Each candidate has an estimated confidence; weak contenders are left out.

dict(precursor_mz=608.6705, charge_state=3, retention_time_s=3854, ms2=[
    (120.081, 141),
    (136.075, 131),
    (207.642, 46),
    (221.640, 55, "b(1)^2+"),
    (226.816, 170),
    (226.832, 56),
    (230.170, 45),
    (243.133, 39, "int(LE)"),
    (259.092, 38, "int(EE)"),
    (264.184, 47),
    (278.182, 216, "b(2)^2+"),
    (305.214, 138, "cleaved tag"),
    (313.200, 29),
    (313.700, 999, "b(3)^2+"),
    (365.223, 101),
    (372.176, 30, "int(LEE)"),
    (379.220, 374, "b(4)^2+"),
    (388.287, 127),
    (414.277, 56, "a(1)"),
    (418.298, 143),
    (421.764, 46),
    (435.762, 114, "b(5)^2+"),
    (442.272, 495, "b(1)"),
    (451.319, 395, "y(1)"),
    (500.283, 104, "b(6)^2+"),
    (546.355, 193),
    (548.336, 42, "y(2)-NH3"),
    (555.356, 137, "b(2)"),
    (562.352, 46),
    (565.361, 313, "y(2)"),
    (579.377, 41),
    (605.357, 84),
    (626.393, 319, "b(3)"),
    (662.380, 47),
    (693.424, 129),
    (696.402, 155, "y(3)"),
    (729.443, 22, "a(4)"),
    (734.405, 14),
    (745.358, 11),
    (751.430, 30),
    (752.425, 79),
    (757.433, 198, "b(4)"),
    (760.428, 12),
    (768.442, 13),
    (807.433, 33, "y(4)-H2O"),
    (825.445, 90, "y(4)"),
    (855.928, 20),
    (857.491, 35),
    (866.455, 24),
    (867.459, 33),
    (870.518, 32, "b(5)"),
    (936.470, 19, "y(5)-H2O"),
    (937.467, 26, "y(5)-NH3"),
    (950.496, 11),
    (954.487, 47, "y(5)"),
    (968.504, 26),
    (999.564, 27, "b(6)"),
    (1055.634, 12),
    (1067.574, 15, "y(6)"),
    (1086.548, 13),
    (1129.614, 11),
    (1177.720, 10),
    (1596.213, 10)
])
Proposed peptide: [+304.2071]-HIAMLEEMNK[+304.2071]
Confidence: 0.99
Molecular formula: C67[13C]14H136N16[15N]4O22S2 | Calculated monoisotopic mass: 1822.9931 Da | Error: -1.9 ppm | Share of listed intensity explained: 69% | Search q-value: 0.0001 | Measured neutral mass: 1822.990 Da

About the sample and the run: Protease: trypsin. Spectra from Orbitrap Fusion Lumos.